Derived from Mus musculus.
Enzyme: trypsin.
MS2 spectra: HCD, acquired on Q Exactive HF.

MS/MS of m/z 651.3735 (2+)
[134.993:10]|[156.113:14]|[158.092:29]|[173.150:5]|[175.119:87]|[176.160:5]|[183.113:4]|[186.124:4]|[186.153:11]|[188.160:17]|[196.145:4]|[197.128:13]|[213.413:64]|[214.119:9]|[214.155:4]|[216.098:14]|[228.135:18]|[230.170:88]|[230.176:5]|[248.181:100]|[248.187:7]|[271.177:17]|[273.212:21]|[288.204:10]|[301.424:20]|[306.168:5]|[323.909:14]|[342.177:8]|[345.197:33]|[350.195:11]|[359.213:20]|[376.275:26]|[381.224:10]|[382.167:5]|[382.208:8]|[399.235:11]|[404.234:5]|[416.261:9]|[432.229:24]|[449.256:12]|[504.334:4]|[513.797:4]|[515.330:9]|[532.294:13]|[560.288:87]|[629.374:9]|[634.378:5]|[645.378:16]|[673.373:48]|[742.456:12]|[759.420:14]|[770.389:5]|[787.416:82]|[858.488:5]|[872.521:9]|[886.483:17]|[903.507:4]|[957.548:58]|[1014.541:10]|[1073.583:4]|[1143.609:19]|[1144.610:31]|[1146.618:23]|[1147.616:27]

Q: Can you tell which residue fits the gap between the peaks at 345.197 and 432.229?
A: The spacing comes out at 87.032. That corresponds to serine (S), residue mass 87.032.

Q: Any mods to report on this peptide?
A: The answer is yes: a TMT 6/10/11-plex tag on the N-terminus.

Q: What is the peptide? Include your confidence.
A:
* (+229.16)-DSQLNVQLR (very strong)

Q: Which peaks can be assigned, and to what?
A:
158.092: y1-NH3
175.119: y1
186.124: int NV-CO
214.119: int NV
216.098: int SQ
228.135: int LN
230.170: intact tag
271.177: y2-NH3
288.204: y2
342.177: int NVQ
345.197: b1
399.235: y3-NH3
404.234: a2
416.261: y3
432.229: b2
515.330: y4
532.294: a3
560.288: b3
629.374: y5
645.378: a4
673.373: b4
742.456: y6
759.420: a5
770.389: b5-NH3
787.416: b5
858.488: a6
886.483: b6
957.548: y8
1014.541: b7

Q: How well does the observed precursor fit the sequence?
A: m/z (calc) = 651.3724; error = +1.7 ppm.